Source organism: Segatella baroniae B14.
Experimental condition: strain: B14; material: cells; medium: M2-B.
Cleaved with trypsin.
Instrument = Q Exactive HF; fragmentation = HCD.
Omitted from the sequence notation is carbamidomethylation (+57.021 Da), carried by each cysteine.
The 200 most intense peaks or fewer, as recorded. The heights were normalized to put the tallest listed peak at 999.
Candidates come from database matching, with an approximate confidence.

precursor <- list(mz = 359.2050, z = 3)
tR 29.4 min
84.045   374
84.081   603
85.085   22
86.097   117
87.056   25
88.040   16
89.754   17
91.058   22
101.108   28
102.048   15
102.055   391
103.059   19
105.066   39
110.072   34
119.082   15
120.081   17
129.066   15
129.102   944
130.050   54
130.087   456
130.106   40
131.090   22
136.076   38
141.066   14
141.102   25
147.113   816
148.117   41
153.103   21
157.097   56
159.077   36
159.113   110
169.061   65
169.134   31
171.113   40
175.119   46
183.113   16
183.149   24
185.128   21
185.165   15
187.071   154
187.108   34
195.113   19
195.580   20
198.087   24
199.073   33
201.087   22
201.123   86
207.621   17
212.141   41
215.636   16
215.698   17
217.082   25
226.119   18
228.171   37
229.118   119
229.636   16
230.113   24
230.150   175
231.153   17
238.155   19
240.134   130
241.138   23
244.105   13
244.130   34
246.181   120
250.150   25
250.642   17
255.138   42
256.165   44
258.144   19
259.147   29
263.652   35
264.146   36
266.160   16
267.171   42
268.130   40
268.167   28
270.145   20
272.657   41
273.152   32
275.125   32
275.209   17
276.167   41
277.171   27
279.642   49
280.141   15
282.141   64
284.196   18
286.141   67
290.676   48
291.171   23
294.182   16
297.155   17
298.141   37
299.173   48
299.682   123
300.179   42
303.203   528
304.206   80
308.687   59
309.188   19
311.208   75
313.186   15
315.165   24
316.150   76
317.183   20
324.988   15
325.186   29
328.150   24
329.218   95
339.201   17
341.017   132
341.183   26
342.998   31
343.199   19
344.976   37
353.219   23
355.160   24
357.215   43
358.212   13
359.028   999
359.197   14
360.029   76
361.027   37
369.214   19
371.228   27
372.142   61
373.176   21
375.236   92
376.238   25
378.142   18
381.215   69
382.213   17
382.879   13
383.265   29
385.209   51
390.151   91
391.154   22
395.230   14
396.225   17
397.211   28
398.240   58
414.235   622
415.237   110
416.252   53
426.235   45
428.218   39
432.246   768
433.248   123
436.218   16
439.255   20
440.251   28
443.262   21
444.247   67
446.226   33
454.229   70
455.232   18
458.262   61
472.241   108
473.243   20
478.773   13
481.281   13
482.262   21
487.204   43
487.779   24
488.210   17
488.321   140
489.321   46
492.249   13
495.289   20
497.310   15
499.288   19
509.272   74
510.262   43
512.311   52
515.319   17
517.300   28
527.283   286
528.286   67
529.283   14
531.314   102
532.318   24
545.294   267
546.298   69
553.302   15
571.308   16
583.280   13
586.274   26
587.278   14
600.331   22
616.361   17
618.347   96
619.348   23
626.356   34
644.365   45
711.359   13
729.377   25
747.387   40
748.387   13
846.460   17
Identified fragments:
  147.113 y1+ +K
  246.181 y2+ +V
  303.203 y3+ +G
  432.246 y4+ +E
  531.314 y5+ +V
  266.160 y5++
  618.347 y6+ +S
  747.387 y7+ +E
  846.460 y8+ +V
  487.779 y9++ +K
  230.150 b2+ +TK
  329.218 b3+ +V
  458.262 b4+ +E
  229.636 b4++
  545.294 b5+ +S
  273.152 b5++
  644.365 b6+ +V
  129.102 y1-H2O+
  130.087 y1-NH3+
  228.171 y2-H2O+
  414.235 y4-H2O+
  207.621 y4-H2O++
  600.331 y6-H2O+
  729.377 y7-H2O+
  478.773 y9-H2O++
  212.141 b2-H2O+
  311.208 b3-H2O+
  440.251 b4-H2O+
  527.283 b5-H2O+
  264.146 b5-H2O++
  626.356 b6-H2O+
  517.300 a5+
  157.097 internal GV
  159.077 internal EG-CO
  159.113 internal SV-CO
  169.061 internal EG-H2O
  187.071 internal EG
  187.108 internal SV
  199.073 internal ES-H2O
  201.123 internal VE-CO
  217.082 internal ES
  229.118 internal VE
  268.130 internal VEG-H2O
  286.141 internal VEG
  298.141 internal VES-H2O
  316.150 internal VES
  339.201 internal KVE-H2O
  357.215 internal KVE
  385.209 internal VEGV
  444.247 internal KVES
  84.045 imm. E-H2O
  84.081 imm. K-NH3
  101.108 imm. K
  102.055 imm. E
  85.085 imm. K-NH3 isotope
  103.059 imm. E isotope
  130.106 y1-H2O+ isotope
  131.090 y1-NH3+ isotope
  148.117 y1+ isotope
  231.153 b2+ isotope
  304.206 y3+ isotope
  415.237 y4-H2O+ isotope
  433.248 y4+ isotope
  528.286 b5-H2O+ isotope
  532.318 y5+ isotope
  546.298 b5+ isotope
  619.348 y6+ isotope
  748.387 y7+ isotope
Rank 1: TKVESVEGVK
Reliability: 0.99
Theoretical neutral mass: 1074.5921 Da | Residues the ladder does not order: none
Another precursor seems to contribute: HHDPVLVTR (3+, m/z 358.53): y1+ 175.119, b2+ 275.125, y2+ 276.167, y3+ 375.236, b3+ 390.151, b4+ 487.204, y4+ 488.321, b5+ 586.274